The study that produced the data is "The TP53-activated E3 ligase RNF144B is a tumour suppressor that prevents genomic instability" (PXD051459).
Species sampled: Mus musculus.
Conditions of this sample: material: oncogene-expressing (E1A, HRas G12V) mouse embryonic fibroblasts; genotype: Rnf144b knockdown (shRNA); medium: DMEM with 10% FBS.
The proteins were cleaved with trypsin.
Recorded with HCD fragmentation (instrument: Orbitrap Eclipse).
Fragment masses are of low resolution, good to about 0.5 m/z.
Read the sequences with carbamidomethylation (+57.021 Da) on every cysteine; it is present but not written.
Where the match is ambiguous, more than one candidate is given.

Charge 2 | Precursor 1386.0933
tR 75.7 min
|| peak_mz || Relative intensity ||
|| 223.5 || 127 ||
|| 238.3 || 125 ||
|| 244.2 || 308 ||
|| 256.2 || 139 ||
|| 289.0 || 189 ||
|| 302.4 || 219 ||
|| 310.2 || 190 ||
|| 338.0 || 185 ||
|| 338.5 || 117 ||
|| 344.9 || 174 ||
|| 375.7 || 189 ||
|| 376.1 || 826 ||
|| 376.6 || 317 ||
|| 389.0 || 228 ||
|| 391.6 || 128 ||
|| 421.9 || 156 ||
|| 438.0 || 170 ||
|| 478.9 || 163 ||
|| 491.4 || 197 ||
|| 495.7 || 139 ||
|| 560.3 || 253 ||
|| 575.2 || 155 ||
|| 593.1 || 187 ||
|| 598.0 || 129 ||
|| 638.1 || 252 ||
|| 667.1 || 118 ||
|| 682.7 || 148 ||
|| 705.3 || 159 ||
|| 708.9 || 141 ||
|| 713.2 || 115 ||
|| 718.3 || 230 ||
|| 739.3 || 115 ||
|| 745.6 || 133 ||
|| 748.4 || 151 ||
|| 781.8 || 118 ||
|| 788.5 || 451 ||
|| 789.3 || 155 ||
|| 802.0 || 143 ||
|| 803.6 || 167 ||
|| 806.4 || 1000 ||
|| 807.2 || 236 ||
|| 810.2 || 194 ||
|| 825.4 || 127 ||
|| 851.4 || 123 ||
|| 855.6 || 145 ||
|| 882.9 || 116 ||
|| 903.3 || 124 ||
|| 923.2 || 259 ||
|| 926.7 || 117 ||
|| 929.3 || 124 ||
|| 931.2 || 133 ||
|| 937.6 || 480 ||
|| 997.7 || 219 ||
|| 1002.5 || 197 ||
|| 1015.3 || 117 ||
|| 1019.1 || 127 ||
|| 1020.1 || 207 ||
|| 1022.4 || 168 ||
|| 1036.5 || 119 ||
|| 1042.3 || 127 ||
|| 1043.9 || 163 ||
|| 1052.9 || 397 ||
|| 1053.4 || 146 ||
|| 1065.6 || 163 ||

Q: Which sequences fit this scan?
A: DGESYDPYDFSEAETQMPQVHTPK (confident)

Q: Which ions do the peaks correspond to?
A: 244.2 = y2, 389.0 = b4, 667.1 = b6, 748.4 = y13 2+, 806.4 = y7, 937.6 = y8, 1042.3 = b9, 1052.9 = y18 2+, 1065.6 = y9

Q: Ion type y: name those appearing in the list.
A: y2, y7, y8, y9, y13 and y18.

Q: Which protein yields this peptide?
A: DNA replication licensing factor MCM3 (Mcm3, P25206), residues 698 to 721.